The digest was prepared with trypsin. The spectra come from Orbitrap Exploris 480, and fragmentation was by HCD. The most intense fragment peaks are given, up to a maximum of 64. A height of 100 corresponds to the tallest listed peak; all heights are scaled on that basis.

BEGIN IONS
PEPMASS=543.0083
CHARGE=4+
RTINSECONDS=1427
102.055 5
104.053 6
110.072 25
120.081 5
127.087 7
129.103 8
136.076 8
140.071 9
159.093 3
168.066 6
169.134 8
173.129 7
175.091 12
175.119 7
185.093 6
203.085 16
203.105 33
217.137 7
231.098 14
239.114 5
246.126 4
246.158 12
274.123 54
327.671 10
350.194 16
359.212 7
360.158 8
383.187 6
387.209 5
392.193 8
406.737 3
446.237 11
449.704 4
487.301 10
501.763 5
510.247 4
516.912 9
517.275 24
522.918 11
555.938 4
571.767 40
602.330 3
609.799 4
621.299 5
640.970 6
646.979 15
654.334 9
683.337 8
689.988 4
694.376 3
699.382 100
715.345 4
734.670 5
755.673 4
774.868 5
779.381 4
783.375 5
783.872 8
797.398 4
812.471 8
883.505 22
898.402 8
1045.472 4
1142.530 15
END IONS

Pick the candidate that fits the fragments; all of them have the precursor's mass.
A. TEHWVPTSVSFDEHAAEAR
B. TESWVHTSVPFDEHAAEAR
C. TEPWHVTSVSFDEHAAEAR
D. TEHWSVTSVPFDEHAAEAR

Option: B; peptide: TESWVHTSVPFDEHAAEAR.

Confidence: 0.99
Ions assigned: imm. E at 102.055, imm. H at 110.072, imm. F at 120.081, imm. W at 159.093, y1 at 175.119, a2 at 203.105, b2 at 231.098, int. HT at 239.114, y2 at 246.158, y6^2 at 327.671, int. PFD at 360.158, y7-H2O^2 at 383.187, y7^2 at 392.193, y4 at 446.237, y8^2 at 449.704, int. SWVH at 510.247, y5 at 517.275, y14^3 at 522.918, y15^3 at 555.938, y10^2 at 571.767, y11^2 at 621.299, y17^3 at 646.979, y6 at 654.334, y18^3 at 689.988, y13^2 at 715.345, y14-H2O^2 at 774.868, y7 at 783.375, y14^2 at 783.872, y8 at 898.402, y9 at 1045.472, y10 at 1142.530
Looks chimeric with: AMALPDAAAVR/2 at m/z 543.29, with b2 at 203.085, b3 at 274.123, b4 at 387.209, y5 at 487.301, y6 at 602.330, y7 at 699.382, y8 at 812.471, y9 at 883.505